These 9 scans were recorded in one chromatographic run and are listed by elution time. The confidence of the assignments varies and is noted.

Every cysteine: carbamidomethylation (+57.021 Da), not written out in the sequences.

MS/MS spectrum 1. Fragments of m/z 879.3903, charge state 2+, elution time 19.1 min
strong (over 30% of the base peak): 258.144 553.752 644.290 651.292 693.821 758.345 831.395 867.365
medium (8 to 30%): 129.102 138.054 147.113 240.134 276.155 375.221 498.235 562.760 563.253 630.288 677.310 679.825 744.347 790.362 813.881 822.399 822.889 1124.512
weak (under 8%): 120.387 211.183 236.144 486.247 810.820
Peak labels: nothing assigned
Peptide: unassigned

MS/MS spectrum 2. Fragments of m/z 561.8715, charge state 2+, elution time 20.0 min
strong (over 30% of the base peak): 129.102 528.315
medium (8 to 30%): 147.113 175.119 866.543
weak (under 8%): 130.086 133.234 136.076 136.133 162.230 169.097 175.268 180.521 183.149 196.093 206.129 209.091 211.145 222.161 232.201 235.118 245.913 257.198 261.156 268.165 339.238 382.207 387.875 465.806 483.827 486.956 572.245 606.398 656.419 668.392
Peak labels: 129.102 y1-H2O, 130.086 y1-NH3, 147.113 y1, 257.198 b2, 261.156 y2, 268.165 int. PAV, 339.238 int. KPL, 382.207 int. PAVN, 528.315 y5, 606.398 int. PLKPAV, 866.543 y8
Peptide: KKPLKPAVNK
Match probability: 90%
Formula: C52H95N15O12; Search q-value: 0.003; Order not fixed by the main ion series: P3-K5, P6-V8

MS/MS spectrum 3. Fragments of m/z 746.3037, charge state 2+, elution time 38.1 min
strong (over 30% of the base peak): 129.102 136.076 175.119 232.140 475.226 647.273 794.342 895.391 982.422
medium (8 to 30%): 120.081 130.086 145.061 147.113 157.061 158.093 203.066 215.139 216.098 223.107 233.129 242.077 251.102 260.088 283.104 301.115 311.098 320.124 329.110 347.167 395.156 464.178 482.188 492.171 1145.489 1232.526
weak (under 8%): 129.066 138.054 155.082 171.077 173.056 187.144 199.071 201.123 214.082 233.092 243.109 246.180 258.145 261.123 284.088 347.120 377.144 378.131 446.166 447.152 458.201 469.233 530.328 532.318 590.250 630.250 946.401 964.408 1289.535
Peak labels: nothing assigned
Peptide: unidentified

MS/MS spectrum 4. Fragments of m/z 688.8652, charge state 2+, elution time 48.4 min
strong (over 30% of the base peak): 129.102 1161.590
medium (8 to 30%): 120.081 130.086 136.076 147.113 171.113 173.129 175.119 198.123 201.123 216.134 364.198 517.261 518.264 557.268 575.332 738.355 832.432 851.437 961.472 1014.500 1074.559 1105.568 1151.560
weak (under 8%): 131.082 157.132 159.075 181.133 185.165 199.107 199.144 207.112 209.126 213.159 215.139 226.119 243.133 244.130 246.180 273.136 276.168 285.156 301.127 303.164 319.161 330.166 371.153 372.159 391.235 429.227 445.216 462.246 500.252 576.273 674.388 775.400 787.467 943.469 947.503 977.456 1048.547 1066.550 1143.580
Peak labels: 175.119 y1, 198.123 b2-H2O, 199.107 b2-NH3, 216.134 b2, 276.168 y2, 285.156 b3-H2O, 303.164 b3, 330.166 int. SLE, 445.216 y3-NH3, 462.246 y3, 500.252 int. AELW, 575.332 y4, 832.432 y7, 943.469 y8-H2O, 961.472 y8, 1074.559 y9, 1143.580 y10-H2O, 1161.590 y10
Peptide: SKSLEGAELWTR
Match probability: 99%
Formula: C60H97N17O20; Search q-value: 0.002; Order not fixed by the main ion series: S1-K2, G6-E8

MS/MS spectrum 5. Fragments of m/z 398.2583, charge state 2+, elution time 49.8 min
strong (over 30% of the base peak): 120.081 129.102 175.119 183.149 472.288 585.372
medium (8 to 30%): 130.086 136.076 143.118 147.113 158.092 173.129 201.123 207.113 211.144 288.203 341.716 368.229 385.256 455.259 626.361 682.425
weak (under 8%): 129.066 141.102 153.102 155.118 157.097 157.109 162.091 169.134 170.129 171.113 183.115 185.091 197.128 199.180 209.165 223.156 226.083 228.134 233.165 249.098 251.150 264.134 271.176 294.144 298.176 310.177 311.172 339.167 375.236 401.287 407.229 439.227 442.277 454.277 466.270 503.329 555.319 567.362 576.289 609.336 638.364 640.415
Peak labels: 157.097 int. SP-CO, 157.109 y1-H2O, 158.092 y1-NH3, 173.129 int. IS-CO, 175.119 y1, 183.115 int. IS-H2O, 183.149 a2, 185.091 int. SP, 201.123 int. IS, 211.144 b2, 228.134 y4-NH3^2, 271.176 y2-NH3, 288.203 y2, 298.176 int. PIS, 341.716 y6^2, 368.229 y3-NH3, 385.256 y3, 454.277 y4-H2O, 455.259 y4-NH3, 472.288 y4, 567.362 y5-H2O, 585.372 y5, 682.425 y6
Peptide: IPISPLR
Match probability: 95%
Formula: C37H66N10O9; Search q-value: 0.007; Order not fixed by the main ion series: none

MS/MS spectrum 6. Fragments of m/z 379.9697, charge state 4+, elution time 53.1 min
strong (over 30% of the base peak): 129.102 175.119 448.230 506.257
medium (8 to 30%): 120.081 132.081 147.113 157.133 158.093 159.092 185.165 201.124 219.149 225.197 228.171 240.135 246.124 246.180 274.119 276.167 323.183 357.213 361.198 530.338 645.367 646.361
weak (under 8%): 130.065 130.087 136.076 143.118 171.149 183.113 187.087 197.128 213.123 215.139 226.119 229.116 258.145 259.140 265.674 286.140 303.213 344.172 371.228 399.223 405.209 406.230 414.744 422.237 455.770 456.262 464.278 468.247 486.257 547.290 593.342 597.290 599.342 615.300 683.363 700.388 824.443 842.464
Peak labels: nothing assigned
Peptide: no peptide assigned

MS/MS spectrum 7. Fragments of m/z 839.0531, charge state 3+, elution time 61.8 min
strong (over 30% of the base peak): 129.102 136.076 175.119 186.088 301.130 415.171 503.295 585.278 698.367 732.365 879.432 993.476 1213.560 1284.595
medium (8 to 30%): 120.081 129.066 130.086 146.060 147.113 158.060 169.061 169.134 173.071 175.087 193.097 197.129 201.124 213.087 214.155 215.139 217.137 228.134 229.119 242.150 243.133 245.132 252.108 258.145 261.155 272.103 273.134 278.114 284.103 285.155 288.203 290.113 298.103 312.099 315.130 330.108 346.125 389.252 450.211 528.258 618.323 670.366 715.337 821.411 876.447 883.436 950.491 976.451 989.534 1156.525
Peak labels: nothing assigned
Peptide: not identified

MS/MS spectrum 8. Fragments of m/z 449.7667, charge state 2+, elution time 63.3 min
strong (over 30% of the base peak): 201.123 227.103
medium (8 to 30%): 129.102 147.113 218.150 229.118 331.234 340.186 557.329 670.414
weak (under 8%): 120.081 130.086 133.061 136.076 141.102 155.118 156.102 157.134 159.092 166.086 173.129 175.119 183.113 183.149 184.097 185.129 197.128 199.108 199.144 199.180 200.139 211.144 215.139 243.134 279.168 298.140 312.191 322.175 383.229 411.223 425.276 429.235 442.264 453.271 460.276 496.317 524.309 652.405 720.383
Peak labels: 129.102 y1-H2O, 130.086 y1-NH3, 147.113 y1, 157.134 int. IA-CO, 183.149 int. LP-CO, 185.129 int. IA, 199.108 int. PE-CO, 200.139 y2-H2O, 201.123 a2, 211.144 int. LP, 215.139 int. EI-CO, 218.150 y2, 227.103 int. PE, 229.118 b2, 243.134 int. EI, 279.168 y5^2, 322.175 int. LPE-H2O, 331.234 y3, 340.186 int. LPE, 411.223 int. PEIA, 442.264 y4-H2O, 453.271 int. ILPE, 460.276 y4, 557.329 y5, 652.405 y6-H2O, 670.414 y6
Peptide: DILPEIAK
Match probability: 98%
Formula: C41H71N9O13; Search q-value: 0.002; Order not fixed by the main ion series: D1-I2

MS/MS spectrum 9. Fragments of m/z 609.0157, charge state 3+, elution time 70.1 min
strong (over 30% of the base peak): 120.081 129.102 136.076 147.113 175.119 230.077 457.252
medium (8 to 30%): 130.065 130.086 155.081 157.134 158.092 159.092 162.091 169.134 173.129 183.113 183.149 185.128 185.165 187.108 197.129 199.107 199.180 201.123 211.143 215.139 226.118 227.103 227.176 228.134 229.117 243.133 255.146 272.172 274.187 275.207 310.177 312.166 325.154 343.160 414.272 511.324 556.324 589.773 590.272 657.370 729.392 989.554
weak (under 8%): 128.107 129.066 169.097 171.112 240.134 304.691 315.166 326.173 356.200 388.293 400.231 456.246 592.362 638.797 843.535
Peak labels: 120.081 immonium F, 129.102 y1-H2O, 130.086 y1-NH3, 147.113 y1, 169.097 b2-NH3, 183.113 b4-NH3^2, 304.691 y6^2, 356.200 b7-H2O^2, 414.272 y4, 511.324 y5, 729.392 b7
Peptide: KGPVVTM(+15.99)FEVLPPPGIK
Match probability: 75%

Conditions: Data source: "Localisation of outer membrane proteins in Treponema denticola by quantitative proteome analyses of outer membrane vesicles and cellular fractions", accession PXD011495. Species sampled: Treponema denticola ATCC 35405. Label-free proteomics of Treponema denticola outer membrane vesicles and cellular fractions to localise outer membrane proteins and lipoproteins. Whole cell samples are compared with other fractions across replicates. SDS-PAGE for 6 min, in-gel trypsin digestion, Orbitrap (Q Exactive) LC-MS/MS, label-free quantification with MaxQuant. The sample: strain: ATCC 35405. Protein cleavage by trypsin. Instrument: Q Exactive.